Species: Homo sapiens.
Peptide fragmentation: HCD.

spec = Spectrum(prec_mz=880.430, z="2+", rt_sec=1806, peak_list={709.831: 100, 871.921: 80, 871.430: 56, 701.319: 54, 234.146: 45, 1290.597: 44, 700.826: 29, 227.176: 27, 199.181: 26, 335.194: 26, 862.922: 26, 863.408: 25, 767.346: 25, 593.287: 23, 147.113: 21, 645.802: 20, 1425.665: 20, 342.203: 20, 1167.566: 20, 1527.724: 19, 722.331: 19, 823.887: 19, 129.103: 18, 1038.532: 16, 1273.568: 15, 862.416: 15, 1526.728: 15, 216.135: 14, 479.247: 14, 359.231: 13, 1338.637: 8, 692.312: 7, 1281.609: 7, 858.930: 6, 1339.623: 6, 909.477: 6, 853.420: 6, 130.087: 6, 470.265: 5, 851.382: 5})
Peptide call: LLDQPGREEENGSTSK (prob. 99%)
PTMs: none
Theoretical neutral mass: 1758.8384 Da
Matched intensity: 89%
Backbone bonds with an ion: 12 of 15
Residues the ladder does not order: P5-E8
Peak labels:
- y1, 147.113
- y2, 234.146
- y3, 335.194
- y5, 479.247
- y6, 593.287
- y7, 722.331
- y8, 851.382
- y12, 1290.597
- y12^2+, 645.802
- y13^2+, 709.831
- y14^2+, 767.346
- y15^2+, 823.887
- b2, 227.176
- b3, 342.203
- b4, 470.265
- b8, 909.477
- b9, 1038.532
- b10, 1167.566
- b11, 1281.609
- b12, 1338.637
- b13, 1425.665
- b14, 1526.728
- y1-18, 129.103
- y1-17, 130.087
- y2-18, 216.135
- y12-17, 1273.568
- y13-18^2+, 700.826
- y13-17^2+, 701.319
- a2, 199.181
- precursor-18^2+, 871.430
- precursor-17^2+, 871.921
- b14 13C, 1527.724